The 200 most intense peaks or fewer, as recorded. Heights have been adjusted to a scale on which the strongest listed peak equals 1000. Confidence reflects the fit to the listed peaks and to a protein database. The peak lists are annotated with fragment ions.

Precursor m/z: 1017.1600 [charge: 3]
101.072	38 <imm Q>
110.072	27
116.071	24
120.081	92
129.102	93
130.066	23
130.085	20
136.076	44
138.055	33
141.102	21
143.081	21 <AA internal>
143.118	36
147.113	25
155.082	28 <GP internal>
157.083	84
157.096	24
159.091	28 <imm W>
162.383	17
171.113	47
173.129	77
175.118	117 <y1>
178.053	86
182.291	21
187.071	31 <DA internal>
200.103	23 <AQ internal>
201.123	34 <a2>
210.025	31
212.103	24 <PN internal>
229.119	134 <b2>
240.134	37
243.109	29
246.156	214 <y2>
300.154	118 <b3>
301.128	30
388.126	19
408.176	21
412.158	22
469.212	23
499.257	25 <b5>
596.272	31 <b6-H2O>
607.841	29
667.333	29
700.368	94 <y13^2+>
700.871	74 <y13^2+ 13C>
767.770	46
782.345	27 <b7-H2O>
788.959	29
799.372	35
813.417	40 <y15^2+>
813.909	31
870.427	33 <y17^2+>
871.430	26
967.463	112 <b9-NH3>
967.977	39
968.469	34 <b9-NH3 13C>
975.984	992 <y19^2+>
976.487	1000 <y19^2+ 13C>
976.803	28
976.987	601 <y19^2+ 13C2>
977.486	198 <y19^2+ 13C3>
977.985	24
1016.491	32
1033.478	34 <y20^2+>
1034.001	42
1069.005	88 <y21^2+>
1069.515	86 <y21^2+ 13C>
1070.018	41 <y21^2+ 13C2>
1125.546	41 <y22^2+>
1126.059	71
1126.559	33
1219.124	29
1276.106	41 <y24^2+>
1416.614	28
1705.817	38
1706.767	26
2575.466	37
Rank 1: IDAAQN[Deamidated]WLADPNGGPEGEEQIRGALAEAR
Probability: 50%
Alternative assignments: IDAAQNWLADPNGGPEGEEQIRGALAEAR picked at isotope +1 (prob. 25%); IDAAQNWLADPN[Deamidated]GGPEGEEQIRGALAEAR (prob. 15%)
Protein's organism: Homo sapiens; Neutral mass: 3048.458 Da

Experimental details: Sample from Homo sapiens. Conditions of this sample: material: peripheral blood mononuclear cells; treatment: inflammatory stimulation plus dexamethasone; extract: cytoplasmic proteins. Digestion: trypsin. Fragmentation was done with HCD.